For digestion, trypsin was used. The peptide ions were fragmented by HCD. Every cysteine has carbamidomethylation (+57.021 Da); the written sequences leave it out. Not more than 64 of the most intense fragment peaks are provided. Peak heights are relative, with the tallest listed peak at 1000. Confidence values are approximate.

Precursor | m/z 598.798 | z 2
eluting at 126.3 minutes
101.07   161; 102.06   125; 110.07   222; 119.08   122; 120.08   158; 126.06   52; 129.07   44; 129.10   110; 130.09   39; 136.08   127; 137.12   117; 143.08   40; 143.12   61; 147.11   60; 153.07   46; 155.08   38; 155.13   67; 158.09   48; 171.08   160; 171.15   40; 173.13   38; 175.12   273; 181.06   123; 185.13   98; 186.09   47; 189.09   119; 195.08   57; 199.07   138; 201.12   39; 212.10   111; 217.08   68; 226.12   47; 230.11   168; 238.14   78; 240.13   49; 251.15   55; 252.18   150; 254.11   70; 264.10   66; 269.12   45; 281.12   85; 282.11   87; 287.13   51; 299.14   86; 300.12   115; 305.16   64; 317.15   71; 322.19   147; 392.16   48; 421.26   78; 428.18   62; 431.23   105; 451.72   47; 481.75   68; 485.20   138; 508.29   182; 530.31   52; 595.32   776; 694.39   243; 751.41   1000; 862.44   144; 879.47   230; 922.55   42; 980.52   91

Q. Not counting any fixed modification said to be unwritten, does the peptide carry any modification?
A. No, none to report.

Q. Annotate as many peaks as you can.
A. 175.12: y1 | 322.19: y2 | 421.26: y3 | 508.29: y4 | 595.32: y5 | 694.39: y6 | 751.41: y7 | 879.47: y8 | 980.52: y9 | 217.08: b2 | 158.09: y1-NH3 | 305.16: y2-NH3 | 862.44: y8-NH3 | 431.23: y8-H2O++ | 481.75: y9-H2O++ | 199.07: b2-H2O | 300.12: b3-H2O | 428.18: b4-H2O | 485.20: b5-H2O | 102.06: a1 | 189.09: a2 | 186.09: int. QG | 212.10: int. TQ-H2O | 230.11: int. TQ | 269.12: int. TQG-H2O | 287.13: int. TQG | 299.14: int. STQ-H2O | 317.15: int. STQ | 101.07: immonium Q | 120.08: immonium F

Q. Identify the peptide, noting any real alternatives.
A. ESTQGVSSVFR
Certainty: 0.99
Competing matches: -

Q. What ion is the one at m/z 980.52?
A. The ion at m/z 980.52 is y9, corresponding to the last 9 residues (TQGVSSVFR), charge 1+.

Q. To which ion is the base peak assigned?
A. mz=751.41; ion=y7; description=the last 7 residues (GVSSVFR), charge 1+